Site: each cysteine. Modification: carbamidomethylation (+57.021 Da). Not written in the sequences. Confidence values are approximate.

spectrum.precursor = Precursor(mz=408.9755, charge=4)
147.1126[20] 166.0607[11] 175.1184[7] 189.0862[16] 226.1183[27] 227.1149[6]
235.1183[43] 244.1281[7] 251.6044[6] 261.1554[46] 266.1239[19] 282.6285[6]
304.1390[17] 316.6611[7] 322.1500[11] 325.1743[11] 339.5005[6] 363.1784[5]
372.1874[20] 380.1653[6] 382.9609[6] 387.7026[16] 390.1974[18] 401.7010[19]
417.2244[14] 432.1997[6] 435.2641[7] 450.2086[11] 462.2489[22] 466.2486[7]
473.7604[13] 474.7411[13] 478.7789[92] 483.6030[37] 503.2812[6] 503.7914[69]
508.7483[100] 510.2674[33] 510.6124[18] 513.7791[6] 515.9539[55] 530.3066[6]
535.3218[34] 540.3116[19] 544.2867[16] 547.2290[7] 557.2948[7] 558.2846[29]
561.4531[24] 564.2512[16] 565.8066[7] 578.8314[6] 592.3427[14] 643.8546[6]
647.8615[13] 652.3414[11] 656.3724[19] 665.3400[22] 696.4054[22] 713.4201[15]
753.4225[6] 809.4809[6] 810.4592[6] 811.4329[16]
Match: SPHQNLSRPLLENK [99%]
Theoretical neutral mass: 1631.8744 Da | Backbone bonds with an ion: 12 of 13 | From protein: U2 snRNP-associated SURP motif-containing protein (U2SURP, O15042) | Position in protein: 67-80 | Taxon: Homo sapiens | Measured neutral mass: 1631.873 Da | Residues the ladder does not order: P9-L10
Peak annotations:
m/z 147.1126: y(1)
m/z 261.1554: y(2)
m/z 390.1974: y(3)
m/z 503.2812: y(4)
m/z 713.4201: y(6)
m/z 435.2641: y(7)²⁺
m/z 478.7789: y(8)²⁺
m/z 535.3218: y(9)²⁺
m/z 592.3427: y(10)²⁺
m/z 656.3724: y(11)²⁺
m/z 483.6030: y(12)³⁺
m/z 515.9539: y(13)³⁺
m/z 322.1500: b(3)
m/z 450.2086: b(4)
m/z 564.2512: b(5)
m/z 282.6285: b(5)²⁺
m/z 565.8066: b(10)²⁺
m/z 244.1281: y(2)-NH3
m/z 372.1874: y(3)-H2O
m/z 647.8615: y(11)-NH3²⁺
m/z 304.1390: b(3)-H2O
m/z 432.1997: b(4)-H2O
m/z 547.2290: b(5)-NH3
m/z 557.2948: b(10)-NH3²⁺
m/z 235.1183: int(PH)
m/z 266.1239: int(HQ)
m/z 363.1784: int(PHQ)
m/z 380.1653: int(HQN)

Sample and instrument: The specimen is from Homo sapiens. Experimental condition: strain: NB4; material: cells; medium: RPMI-1640; method: label-free nanoLC-MS/MS, Q Exactive, Top10 HCD. Fragment ions were generated by HCD.